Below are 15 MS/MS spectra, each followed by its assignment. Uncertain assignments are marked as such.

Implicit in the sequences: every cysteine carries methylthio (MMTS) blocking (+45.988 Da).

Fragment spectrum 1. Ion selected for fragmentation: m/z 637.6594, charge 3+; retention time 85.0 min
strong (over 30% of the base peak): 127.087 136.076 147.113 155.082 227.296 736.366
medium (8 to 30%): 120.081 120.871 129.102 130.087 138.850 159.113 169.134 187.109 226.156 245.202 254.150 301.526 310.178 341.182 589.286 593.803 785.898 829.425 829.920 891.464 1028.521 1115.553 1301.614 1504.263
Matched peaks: -
Suggested sequence: none found

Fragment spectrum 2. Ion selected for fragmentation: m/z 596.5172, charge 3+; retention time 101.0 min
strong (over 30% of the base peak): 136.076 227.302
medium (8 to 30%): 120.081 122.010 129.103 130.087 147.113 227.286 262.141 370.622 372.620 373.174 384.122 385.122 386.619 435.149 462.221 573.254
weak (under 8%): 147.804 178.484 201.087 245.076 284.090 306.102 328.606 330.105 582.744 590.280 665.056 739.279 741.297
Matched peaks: -
Suggested sequence: no peptide assigned

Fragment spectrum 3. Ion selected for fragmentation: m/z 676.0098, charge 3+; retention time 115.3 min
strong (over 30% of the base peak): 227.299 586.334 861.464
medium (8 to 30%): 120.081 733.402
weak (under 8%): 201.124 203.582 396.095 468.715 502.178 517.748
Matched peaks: 586.334 y5 | 733.402 y6 +F | 861.464 y7 +Q | 120.081 immonium F
Suggested sequence: GNFSNFASNLLQFPSNLR [0.60]

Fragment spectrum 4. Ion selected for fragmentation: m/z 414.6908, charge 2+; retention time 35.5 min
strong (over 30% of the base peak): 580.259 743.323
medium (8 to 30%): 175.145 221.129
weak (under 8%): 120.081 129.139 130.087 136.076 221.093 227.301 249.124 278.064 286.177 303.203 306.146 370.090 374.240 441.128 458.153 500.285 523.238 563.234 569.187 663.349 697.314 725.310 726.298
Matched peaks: 374.240 y3 +NIK | 569.187 b5 | 130.087 y1-NH3 | 120.081 immonium F
Suggested sequence: CTFGNIK [0.35]

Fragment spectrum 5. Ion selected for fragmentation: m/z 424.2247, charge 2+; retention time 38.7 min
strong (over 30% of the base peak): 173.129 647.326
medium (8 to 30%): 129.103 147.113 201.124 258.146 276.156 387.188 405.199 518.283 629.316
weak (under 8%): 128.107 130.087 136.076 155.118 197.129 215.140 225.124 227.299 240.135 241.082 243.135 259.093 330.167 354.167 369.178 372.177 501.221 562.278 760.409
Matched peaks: 147.113 y1 +K | 276.156 y2 +E | 405.199 y3 +E | 518.283 y4 +I | 647.326 y5 +E | 760.409 y6 +L | 201.124 b2 +SL | 330.167 b3 +E | 129.103 y1-H2O | 130.087 y1-NH3 | 258.146 y2-H2O | 387.188 y3-H2O | 629.316 y5-H2O | 173.129 a2 | 215.140 LE-CO internal | 225.124 LE-H2O internal | 241.082 EE-H2O internal | 243.135 LE internal | 259.093 EE internal | 354.167 EIE-H2O internal | 372.177 EIE internal | 501.221 EIEE internal
Suggested sequence: SLEIEEK [0.98]
Formula: C36H62N8O15
Intensity explained: 94%
Cleavages seen: 6 of 6

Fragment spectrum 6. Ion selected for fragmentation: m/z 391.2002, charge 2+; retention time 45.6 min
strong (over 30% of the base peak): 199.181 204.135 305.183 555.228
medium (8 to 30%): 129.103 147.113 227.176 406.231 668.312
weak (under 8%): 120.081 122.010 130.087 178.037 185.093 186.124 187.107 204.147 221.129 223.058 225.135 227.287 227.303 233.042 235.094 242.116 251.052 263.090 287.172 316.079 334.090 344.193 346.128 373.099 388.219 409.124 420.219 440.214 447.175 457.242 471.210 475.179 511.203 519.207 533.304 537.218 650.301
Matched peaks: 147.113 y1 +K | 555.228 y5 | 668.312 y6 +L | 227.176 b2 +IL | 129.103 y1-H2O | 130.087 y1-NH3 | 537.218 y5-H2O | 650.301 y6-H2O | 199.181 a2 | 223.058 TC-CO internal | 233.042 TC-H2O internal | 251.052 TC internal | 409.124 ATCS internal
Suggested sequence: ILATCSK [0.40]

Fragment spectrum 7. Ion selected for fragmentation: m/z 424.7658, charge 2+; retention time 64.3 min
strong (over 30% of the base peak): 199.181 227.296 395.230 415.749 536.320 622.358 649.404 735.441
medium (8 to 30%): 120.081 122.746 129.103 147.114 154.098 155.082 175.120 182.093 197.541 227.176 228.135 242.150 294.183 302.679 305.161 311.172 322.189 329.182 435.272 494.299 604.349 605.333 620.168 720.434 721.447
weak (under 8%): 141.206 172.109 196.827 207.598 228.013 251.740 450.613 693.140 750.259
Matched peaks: 147.114 y1 +K | 294.183 y2 +F | 395.230 y3 +T | 494.299 y4 +V | 622.358 y5 +Q | 735.441 y6 +L | 227.176 b2 +LL | 129.103 y1-H2O | 604.349 y5-H2O | 605.333 y5-NH3 | 302.679 y5-H2O++ | 199.181 a2 | 228.135 QV internal | 242.150 LQ internal | 311.172 QVT-H2O internal | 329.182 QVT internal | 120.081 immonium F
Suggested sequence: LLQVTFK [0.95]
Formula: C41H69N9O10
Intensity explained: 51%
Cleavages seen: 6 of 6

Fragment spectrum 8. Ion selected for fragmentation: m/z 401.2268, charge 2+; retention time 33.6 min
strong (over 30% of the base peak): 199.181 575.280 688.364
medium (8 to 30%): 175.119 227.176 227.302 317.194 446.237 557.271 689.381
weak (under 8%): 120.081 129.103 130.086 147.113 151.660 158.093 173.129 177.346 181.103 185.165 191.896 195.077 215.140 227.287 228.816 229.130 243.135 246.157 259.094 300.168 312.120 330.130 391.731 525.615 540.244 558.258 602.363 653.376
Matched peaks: 147.113 y1 +K | 446.237 y4 +GNQ | 575.280 y5 +E | 688.364 y6 +L | 227.176 b2 +LL | 129.103 y1-H2O | 130.086 y1-NH3 | 557.271 y5-H2O | 558.258 y5-NH3 | 199.181 a2 | 215.140 LE-CO internal | 243.135 LE internal
Suggested sequence: LLEGNQK [0.75]

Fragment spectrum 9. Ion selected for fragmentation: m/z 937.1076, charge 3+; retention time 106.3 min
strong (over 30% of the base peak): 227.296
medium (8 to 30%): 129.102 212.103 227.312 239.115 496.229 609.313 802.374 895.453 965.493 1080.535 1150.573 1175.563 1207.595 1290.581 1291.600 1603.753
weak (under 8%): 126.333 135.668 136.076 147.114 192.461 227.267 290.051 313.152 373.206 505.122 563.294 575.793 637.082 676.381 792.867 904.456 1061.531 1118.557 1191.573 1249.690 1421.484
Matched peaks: -
Suggested sequence: no reliable match

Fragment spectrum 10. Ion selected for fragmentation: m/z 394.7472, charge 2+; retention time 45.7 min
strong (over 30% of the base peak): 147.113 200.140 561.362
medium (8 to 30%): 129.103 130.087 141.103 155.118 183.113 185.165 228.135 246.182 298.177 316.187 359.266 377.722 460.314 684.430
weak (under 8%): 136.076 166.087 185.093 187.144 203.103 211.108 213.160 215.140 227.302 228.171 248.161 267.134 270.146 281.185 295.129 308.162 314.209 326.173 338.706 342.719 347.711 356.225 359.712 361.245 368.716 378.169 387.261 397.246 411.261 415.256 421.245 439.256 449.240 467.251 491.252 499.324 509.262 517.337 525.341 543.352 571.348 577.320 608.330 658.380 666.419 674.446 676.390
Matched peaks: 147.113 y1 +K | 246.182 y2 +V | 359.266 y3 +L | 460.314 y4 +T | 561.362 y5 +T | 281.185 y5++ | 674.446 y6 +I | 228.135 b2 +NI | 129.103 y1-H2O | 130.087 y1-NH3 | 228.171 y2-H2O | 543.352 y5-H2O | 211.108 b2-NH3 | 200.140 a2 | 185.093 TT-H2O internal | 185.165 LV-CO internal | 187.144 IT-CO internal | 203.103 TT internal | 213.160 LV internal | 215.140 IT internal | 298.177 ITT-H2O internal | 314.209 TLV internal | 316.187 ITT internal | 415.256 TTLV internal
Suggested sequence: NITTLVK [0.95]
Formula: C35H65N9O11
Intensity explained: 70%
Cleavages seen: 6 of 6
Source protein: Sucrose-phosphate synthase 1 (SPS1, Q94BT0)
Residues: 490-496

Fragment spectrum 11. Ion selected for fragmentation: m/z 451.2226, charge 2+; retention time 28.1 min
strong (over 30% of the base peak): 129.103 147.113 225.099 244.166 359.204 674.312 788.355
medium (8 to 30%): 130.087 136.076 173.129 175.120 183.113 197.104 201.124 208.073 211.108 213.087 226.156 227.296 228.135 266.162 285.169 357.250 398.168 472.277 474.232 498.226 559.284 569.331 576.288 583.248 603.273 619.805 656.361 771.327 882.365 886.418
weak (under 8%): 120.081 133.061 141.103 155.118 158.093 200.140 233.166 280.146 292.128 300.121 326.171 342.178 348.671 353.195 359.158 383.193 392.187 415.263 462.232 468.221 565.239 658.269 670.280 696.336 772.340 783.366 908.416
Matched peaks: -
Suggested sequence: none found

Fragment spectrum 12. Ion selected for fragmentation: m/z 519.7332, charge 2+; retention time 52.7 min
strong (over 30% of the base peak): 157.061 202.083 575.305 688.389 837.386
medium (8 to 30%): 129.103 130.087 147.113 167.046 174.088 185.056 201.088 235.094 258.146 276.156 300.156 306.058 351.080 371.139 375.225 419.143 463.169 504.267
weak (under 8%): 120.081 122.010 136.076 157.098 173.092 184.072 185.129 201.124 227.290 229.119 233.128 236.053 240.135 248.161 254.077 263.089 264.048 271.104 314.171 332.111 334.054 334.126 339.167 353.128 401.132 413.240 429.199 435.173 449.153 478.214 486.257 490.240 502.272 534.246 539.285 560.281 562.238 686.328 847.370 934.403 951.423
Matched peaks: -
Suggested sequence: unidentified

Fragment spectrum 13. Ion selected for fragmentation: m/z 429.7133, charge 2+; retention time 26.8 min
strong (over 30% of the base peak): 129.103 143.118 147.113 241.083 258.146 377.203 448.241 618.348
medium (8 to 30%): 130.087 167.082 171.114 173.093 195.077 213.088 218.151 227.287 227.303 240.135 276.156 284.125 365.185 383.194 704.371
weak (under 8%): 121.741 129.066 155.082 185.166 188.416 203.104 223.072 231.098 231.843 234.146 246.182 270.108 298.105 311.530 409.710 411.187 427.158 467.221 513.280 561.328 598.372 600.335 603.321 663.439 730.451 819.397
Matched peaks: -
Suggested sequence: no confident match

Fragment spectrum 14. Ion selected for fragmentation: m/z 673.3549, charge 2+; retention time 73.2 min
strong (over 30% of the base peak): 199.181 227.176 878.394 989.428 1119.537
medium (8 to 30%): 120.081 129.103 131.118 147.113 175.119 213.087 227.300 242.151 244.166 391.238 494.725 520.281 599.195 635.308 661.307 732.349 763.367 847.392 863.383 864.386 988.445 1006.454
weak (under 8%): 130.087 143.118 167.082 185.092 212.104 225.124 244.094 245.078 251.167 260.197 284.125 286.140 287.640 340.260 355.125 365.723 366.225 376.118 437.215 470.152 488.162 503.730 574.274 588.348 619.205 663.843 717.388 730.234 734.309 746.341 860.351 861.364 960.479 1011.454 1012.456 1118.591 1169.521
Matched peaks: -
Suggested sequence: not identified

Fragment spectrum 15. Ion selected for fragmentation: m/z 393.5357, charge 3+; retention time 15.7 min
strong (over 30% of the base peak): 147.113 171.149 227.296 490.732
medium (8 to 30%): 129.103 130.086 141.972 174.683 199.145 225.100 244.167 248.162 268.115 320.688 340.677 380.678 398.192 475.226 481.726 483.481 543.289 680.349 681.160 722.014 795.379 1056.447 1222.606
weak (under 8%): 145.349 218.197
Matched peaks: -
Suggested sequence: no confident match

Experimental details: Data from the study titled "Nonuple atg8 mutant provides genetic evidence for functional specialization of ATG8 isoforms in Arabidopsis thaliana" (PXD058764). The analysed material came from Arabidopsis thaliana. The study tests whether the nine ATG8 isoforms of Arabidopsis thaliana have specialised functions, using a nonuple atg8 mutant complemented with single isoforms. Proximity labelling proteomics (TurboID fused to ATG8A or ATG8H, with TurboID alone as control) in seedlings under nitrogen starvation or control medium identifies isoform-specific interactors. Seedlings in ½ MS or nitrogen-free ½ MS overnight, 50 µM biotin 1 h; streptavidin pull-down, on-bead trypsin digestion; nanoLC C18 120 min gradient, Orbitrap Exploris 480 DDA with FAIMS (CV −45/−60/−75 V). Experimental condition: strain: Col-0; material: seedlings, 7-day-old; extract: streptavidin pull-down of biotinylated proteins, on-bead trypsin digest. Protease used: trypsin. The spectra come from Orbitrap Exploris 480, and fragmentation was by HCD.